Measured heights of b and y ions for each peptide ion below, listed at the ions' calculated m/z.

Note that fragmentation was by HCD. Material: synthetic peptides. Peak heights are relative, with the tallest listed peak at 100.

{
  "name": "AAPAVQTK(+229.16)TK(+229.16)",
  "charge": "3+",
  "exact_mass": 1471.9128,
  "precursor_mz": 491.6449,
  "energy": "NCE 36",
  "peak_list": [[581.8817, 100, "y6++"], [532.3474, 98, "y5++"], [617.4002, 72, "y7++"], [468.3181, 53, "y4++"], [665.9266, 42, "y8++"], [477.3234, 17, "y2+"], [417.7943, 12, "y3++"], [376.2757, 9, "y1+"], [240.1343, 5, "b3+"], [311.1714, 5, "b4+"], [143.0815, 4, "b2+"], [410.2398, 2, "b5+"]]
}

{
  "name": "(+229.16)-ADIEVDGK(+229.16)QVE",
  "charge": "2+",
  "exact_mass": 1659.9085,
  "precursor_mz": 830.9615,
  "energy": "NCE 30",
  "peak_list": [[757.4293, 100, "b5+"], [789.4668, 94, "y5+"], [416.2343, 84, "b2+"], [872.4563, 77, "b6+"], [707.9008, 71, "b9++"], [658.3609, 33, "b4+"], [643.8715, 28, "b8++"], [301.2073, 24, "b1+"], [529.3184, 21, "b3+"], [904.4937, 15, "y6+"], [1245.6888, 15, "y9+"], [1003.5621, 12, "y7+"], [1132.6047, 11, "y8+"], [1360.7157, 5, "y10+"], [732.4453, 3, "y4+"], [929.4777, 3, "b7+"], [148.0604, 1, "y1+"], [375.1874, 1, "y3+"]]
}

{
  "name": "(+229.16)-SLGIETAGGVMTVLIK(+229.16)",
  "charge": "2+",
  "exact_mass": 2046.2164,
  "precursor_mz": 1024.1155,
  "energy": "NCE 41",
  "peak_list": [[376.2757, 100, "y1+"], [487.3078, 79, "b3+"], [317.2022, 58, "b1+"], [489.3598, 46, "y2+"], [729.4344, 45, "b5+"], [602.4438, 43, "y3+"], [600.3918, 42, "b4+"], [1015.5621, 36, "b9+"], [430.2863, 32, "b2+"], [830.4821, 26, "b6+"], [901.5192, 21, "b7+"], [1114.6306, 18, "b10+"], [958.5406, 12, "b8+"], [933.6005, 11, "y6+"], [1245.6710, 9, "b11+"], [802.5599, 7, "y5+"], [701.5123, 5, "y4+"]]
}

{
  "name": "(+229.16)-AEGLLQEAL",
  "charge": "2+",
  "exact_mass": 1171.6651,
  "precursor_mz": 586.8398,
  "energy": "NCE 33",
  "peak_list": [[600.3555, 100, "b4+"], [713.4395, 70, "b5+"], [841.4981, 28, "b6+"], [203.1390, 14, "y2+"], [132.1019, 13, "y1+"], [970.5406, 13, "b7+"], [487.2714, 9, "b3+"], [430.2499, 3, "b2+"], [1041.5778, 3, "b8+"], [301.2073, 2, "b1+"], [332.1816, 2, "y3+"]]
}

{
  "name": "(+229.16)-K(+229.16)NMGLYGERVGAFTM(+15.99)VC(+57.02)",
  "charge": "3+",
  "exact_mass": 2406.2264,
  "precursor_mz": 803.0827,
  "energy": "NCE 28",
  "peak_list": [[179.0485, 100, "y1+"], [278.1169, 60, "y2+"], [1065.5657, 60, "b15++"], [992.0480, 40, "b14++"], [1115.0999, 40, "b16++"], [501.8122, 20, "b5++"], [941.5241, 20, "b13++"]]
}

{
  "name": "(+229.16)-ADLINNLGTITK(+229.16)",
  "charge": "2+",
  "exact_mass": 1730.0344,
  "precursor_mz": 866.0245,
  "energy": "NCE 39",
  "peak_list": [[416.2343, 100, "b2+"], [529.3184, 43, "b3+"], [477.3234, 33, "y2+"], [376.2757, 32, "y1+"], [748.4766, 21, "y5+"], [642.4024, 20, "b4+"], [301.2073, 17, "b1+"], [870.4882, 15, "b6+"], [756.4453, 13, "b5+"], [1089.6465, 11, "y8+"], [590.4075, 10, "y3+"], [861.5607, 7, "y6+"], [983.5723, 7, "b7+"], [691.4551, 6, "y4+"], [975.6036, 5, "y7+"], [1141.6415, 5, "b9+"], [1040.5938, 4, "b8+"], [1202.7306, 4, "y9+"], [1315.8147, 3, "y10+"], [1254.7255, 2, "b10+"]]
}

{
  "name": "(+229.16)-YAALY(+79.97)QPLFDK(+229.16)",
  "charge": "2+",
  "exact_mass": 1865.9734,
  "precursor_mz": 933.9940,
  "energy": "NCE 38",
  "peak_list": [[376.2757, 100, "y1+"], [535.3077, 61, "b3+"], [464.2707, 57, "b2+"], [393.2336, 55, "b1+"], [848.5079, 39, "y5+"], [648.3918, 33, "b4+"], [638.3711, 24, "y3+"], [491.3027, 23, "y2+"], [891.4215, 16, "b5+"], [1019.4800, 15, "b6+"], [751.4551, 4, "y4+"], [976.5665, 4, "y6+"], [1219.5962, 3, "y7+"], [1229.6169, 3, "b8+"], [1332.6802, 2, "y8+"], [1474.7544, 2, "y10+"], [1491.7123, 2, "b10+"], [1376.6853, 1, "b9+"], [1403.7173, 1, "y9+"]]
}

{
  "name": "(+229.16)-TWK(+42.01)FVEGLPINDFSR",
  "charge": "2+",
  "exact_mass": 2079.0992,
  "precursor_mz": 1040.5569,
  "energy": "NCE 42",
  "peak_list": [[409.2194, 100, "y3+"], [331.2179, 71, "b1+"], [687.4027, 67, "b3+"], [834.4711, 44, "b4+"], [175.1190, 42, "y1+"], [517.2972, 35, "b2+"], [1018.5316, 30, "y9+"], [848.4261, 26, "y7+"], [1119.6036, 20, "b7+"], [933.5396, 14, "b5+"], [262.1510, 11, "y2+"], [1062.5822, 11, "b6+"], [1147.5742, 11, "y10+"], [1393.7111, 11, "y12+"], [524.2463, 10, "y4+"], [1246.6426, 10, "y11+"], [638.2892, 7, "y5+"], [961.5101, 5, "y8+"], [1232.6876, 5, "b8+"], [1563.8165, 5, "y13+"], [751.3734, 2, "y6+"], [1749.8959, 2, "y14+"]]
}

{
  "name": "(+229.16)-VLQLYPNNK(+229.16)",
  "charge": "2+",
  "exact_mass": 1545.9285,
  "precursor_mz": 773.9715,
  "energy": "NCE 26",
  "peak_list": [[701.4144, 100, "y4+"], [846.5287, 60, "b5+"], [683.4653, 47, "b4+"], [864.4777, 42, "y5+"], [329.2386, 38, "b1+"], [570.3813, 38, "b3+"], [1218.7043, 31, "y8+"], [442.3227, 26, "b2+"], [977.5618, 23, "y6+"], [1105.6204, 20, "y7+"], [376.2757, 8, "y1+"], [490.3187, 7, "y2+"], [604.3616, 3, "y3+"], [1057.6244, 3, "b7+"], [1171.6672, 3, "b8+"], [432.7425, 1, "y5++"], [609.8558, 1, "y8++"]]
}

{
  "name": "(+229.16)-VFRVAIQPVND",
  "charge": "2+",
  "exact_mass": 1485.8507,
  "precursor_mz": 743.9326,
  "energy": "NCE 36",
  "peak_list": [[522.3318, 100, "b7++"], [570.8582, 88, "b8++"], [677.4139, 49, "b10++"], [620.3924, 42, "b9++"], [1043.6564, 40, "b7+"], [444.2089, 30, "y4+"], [248.0877, 29, "y2+"], [458.3025, 16, "b6++"], [915.5977, 15, "b6+"], [329.2386, 11, "b1+"], [802.5137, 11, "b5+"], [1158.6266, 11, "y10+"], [134.0448, 4, "y1+"]]
}

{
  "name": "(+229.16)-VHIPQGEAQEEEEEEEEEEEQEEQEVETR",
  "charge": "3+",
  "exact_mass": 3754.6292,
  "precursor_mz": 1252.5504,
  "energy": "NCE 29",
  "peak_list": [[579.3816, 100, "b3+"], [405.2092, 41, "y3+"], [466.2975, 36, "b2+"], [982.4578, 35, "b15++"], [1046.9790, 35, "b16++"], [1276.5652, 35, "y10+"], [890.4214, 34, "y7+"], [917.9365, 34, "b14++"], [1019.4640, 34, "y8+"], [1111.5004, 34, "b17++"], [1147.5226, 33, "y9+"], [1405.6078, 32, "y11+"], [853.4152, 31, "b13++"], [276.1666, 28, "y2+"], [1176.0216, 27, "b18++"], [761.3788, 26, "y6+"], [788.8939, 26, "b12++"], [1240.5430, 26, "b19++"], [504.2776, 25, "y4+"], [1534.6504, 24, "y12+"], [633.3203, 23, "y5+"], [724.3726, 23, "b11++"], [659.8513, 21, "b10++"], [1305.0642, 19, "b20++"], [990.5570, 17, "b7+"], [1663.6930, 16, "y13+"], [1061.5941, 15, "b8+"], [595.3300, 14, "b9++"], [804.4929, 14, "b5+"], [1189.6527, 14, "b9+"], [1318.6953, 13, "b10+"], [1369.0935, 13, "b21++"], [1792.7356, 11, "y14+"], [495.7821, 10, "b7++"], [531.3007, 10, "b8++"], [1433.6149, 9, "b22++"], [1447.7379, 9, "b11+"], [175.1190, 8, "y1+"], [1498.1361, 8, "b23++"], [329.2386, 7, "b1+"], [1576.7805, 7, "b12+"], [1626.6868, 7, "b25++"], [1705.8231, 6, "b13+"], [1921.7781, 6, "y15+"], [1589.1348, 5, "y26++"], [1645.6768, 5, "y27++"], [861.5144, 4, "b6+"], [1562.1654, 4, "b24++"], [1834.8656, 4, "b14+"], [402.7501, 3, "b5++"], [1676.2209, 3, "b26++"], [431.2608, 2, "b6++"], [676.4344, 2, "b4+"], [1740.7422, 2, "b27++"], [1963.9082, 2, "b15+"]]
}

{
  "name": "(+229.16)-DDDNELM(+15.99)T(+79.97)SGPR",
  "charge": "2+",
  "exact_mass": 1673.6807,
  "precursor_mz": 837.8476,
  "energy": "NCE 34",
  "peak_list": [[416.2252, 100, "y4+"], [575.2510, 82, "b3+"], [460.2241, 53, "b2+"], [818.3365, 40, "b5+"], [931.4206, 33, "b6+"], [329.1932, 29, "y3+"], [345.1971, 23, "b1+"], [272.1717, 22, "y2+"], [175.1190, 14, "y1+"], [689.2939, 10, "b4+"], [1078.4561, 10, "b7+"], [1100.4442, 9, "y9+"], [857.3587, 6, "y7+"]]
}

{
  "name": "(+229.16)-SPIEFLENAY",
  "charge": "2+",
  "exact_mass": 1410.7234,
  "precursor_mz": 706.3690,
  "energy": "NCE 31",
  "peak_list": [[803.4501, 100, "b5+"], [656.3817, 73, "b4+"], [916.5341, 38, "b6+"], [1045.5768, 27, "b7+"], [527.3391, 12, "b3+"], [182.0812, 9, "y1+"], [253.1183, 7, "y2+"], [317.2022, 7, "b1+"], [1159.6196, 7, "b8+"], [367.1612, 2, "y3+"]]
}